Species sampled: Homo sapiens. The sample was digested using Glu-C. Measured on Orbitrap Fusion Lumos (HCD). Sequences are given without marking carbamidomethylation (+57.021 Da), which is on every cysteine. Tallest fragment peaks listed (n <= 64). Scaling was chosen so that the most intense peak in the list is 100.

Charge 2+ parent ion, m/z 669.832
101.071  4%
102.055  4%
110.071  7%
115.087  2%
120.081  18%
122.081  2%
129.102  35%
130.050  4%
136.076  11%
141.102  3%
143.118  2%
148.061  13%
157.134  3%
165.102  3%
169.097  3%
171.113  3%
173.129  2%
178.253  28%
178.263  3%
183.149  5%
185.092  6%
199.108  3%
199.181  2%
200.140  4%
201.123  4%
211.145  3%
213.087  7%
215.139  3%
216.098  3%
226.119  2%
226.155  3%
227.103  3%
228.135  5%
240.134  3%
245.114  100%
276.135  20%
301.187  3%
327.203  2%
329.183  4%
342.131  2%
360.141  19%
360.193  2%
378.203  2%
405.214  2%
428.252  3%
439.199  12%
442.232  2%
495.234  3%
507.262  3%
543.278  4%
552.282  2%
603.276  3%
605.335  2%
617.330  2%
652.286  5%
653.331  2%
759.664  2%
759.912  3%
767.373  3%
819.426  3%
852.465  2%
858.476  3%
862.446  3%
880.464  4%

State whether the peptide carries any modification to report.
Negative.

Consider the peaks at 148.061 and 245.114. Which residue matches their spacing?
Spacing 97.053 -> proline (P), residue mass 97.053.

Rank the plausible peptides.
1. FQYLTGGLVDPE, near certain, 99%

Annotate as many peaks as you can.
y1 +E (148.061), y2 +P (245.114), y3 +D (360.141), b2 +FQ (276.135), b3 +Y (439.199), b4 +L (552.282), b5 +T (653.331), b7 +GG (767.373), b8 +L (880.464), y1-H2O (130.050), y2-H2O (227.103), y3-H2O (342.131), b8-H2O (862.446), a8 (852.465), internal GL-CO (143.118), internal GL (171.113), internal DP-CO (185.092), internal DP (213.087), internal LT (215.139), internal TGG (216.098), internal GGL (228.135), internal GGLV (327.203), internal LTGG (329.183), internal YLT-H2O (360.193), internal YLT (378.203), internal QYL (405.214), immonium Q (101.071), immonium E (102.055), immonium F (120.081), immonium Y (136.076)

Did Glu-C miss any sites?
No site was missed.

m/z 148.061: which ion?
It is y1 at m/z 148.061: the last residue (E), charge 1+.

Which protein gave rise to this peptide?
Desmoplakin (DSP, P15924), residues 2729 to 2740.

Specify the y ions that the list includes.
y1, y2 and y3.